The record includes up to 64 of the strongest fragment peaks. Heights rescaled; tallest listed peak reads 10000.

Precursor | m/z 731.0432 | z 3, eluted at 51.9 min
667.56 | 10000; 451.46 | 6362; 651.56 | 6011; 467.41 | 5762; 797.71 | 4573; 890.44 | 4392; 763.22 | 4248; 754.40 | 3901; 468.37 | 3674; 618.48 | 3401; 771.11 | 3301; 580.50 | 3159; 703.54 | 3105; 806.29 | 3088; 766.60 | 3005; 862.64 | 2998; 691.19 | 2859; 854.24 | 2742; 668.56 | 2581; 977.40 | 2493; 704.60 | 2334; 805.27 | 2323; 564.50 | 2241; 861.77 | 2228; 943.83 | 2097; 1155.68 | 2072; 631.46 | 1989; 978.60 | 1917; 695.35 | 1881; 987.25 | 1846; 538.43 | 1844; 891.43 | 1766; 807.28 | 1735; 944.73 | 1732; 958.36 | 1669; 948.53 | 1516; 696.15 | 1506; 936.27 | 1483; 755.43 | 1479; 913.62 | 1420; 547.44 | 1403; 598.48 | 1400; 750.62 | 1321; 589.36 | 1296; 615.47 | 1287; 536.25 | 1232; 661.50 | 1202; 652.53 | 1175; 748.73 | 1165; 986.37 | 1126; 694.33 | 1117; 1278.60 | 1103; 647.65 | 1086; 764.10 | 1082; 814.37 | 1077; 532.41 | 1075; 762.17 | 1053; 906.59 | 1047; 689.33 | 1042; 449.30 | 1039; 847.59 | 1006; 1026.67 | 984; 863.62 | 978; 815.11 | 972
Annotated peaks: 451.46 is y(1) | 564.50 is y(2) | 651.56 is y(3) | 750.62 is y(4) | 913.62 is y(5) | 631.46 is b(2) | 890.44 is b(5) | 977.40 is b(6) | 1278.60 is b(9) | 771.11 is b(11)++ | 814.37 is b(12)++ | 547.44 is y(2)-NH3 | 652.53 is y(3) isotope | 891.43 is b(5) isotope
Matches:
1. [iTRAQ8plex]-YYTSASGDEM[Dioxidation]VSLK[iTRAQ8plex] | 0.90
Formula: C81[13C]14H151N21[15N]2O33S
Calculated monoisotopic mass: 2190.0976 Da
Share of listed intensity explained: 25%
Measured neutral mass: 2190.108 Da
Order taken from the database: Y1-Y2, T3-A5, G7-E9

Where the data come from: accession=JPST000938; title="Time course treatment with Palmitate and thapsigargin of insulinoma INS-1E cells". The analysed material came from Rattus rattus. Proteins were subjected to digestion with trypsin. For these measurements the instrument was LTQ Orbitrap Velos and fragmentation was done by CID. Expect fragment mass errors of up to 0.5 m/z.